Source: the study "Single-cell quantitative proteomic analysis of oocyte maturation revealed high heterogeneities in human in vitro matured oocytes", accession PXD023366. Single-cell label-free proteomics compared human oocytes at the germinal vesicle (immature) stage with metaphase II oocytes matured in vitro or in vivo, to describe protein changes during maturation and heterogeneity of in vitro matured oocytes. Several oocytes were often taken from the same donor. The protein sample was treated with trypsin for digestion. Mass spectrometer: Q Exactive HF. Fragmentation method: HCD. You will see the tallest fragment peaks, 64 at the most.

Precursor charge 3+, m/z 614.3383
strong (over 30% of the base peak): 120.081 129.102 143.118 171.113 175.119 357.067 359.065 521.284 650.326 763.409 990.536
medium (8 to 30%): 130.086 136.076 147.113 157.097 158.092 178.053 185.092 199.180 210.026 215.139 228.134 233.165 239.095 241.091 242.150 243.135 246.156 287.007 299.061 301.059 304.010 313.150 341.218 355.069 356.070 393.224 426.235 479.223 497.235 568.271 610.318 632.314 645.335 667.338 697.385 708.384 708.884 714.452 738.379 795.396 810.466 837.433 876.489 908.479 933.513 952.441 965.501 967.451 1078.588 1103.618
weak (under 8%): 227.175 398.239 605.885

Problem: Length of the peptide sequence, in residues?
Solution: It contains 19 residues.

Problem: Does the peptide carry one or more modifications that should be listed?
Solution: Modifications to report: none.

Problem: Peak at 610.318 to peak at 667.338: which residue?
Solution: That is a gap of 57.020, so it matches glycine (G) (residue mass 57.021).

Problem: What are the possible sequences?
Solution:
  AVAPSPSGAIGGLLEQFAR | very high

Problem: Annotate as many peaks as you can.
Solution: immonium F 120.081; a2 143.118; int PS-CO 157.097; y1-NH3 158.092; b2 171.113; y1 175.119; int PS 185.092; int LL-CO 199.180; int LE-CO 215.139; int LL 227.175; int IGG 228.134; b3 242.150; int LE 243.135; y2 246.156; int PSGA 313.150; int IGGL 341.218; y3 393.224; a5 398.239; b5 426.235; int PSPSGA 497.235; y4 521.284; b7 610.318; y5-H2O 632.314; y5 650.326; b8 667.338; y14^2 708.384; y14^2 M+1 708.884; b9 738.379; y6 763.409; y7 876.489; b11 908.479; y8 933.513; b12 965.501; y9 990.536; b13 1078.588; y10 1103.618

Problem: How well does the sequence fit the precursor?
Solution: Calculation gives m/z 614.3354, hence an error of +4.8 ppm.